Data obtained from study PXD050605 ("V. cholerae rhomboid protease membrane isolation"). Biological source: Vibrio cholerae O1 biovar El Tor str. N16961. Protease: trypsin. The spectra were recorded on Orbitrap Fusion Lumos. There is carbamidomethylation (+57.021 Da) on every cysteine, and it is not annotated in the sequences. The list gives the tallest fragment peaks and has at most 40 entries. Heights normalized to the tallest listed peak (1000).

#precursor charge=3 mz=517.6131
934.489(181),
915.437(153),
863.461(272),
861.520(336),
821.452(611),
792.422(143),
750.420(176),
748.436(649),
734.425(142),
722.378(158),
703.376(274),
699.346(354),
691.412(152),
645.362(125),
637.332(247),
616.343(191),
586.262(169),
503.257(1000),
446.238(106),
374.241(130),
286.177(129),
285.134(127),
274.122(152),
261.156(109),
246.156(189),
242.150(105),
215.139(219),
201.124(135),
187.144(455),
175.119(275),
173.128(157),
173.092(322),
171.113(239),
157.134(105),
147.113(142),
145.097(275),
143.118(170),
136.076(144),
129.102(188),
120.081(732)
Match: MNKTQLIDFIAEK [0.60]
Peak labels: 147.113 is y1, 722.378 is y6, 129.102 is y1-H2O, 586.262 is b5-NH3, 699.346 is b6-NH3, 120.081 is imm(F)
Looks chimeric with: FHATELFSLGAEAR (3+), giving 175.119 is y1, 246.156 is y2, 285.134 is b2, 446.238 is y4, 503.257 is y5, 616.343 is y6, 703.376 is y7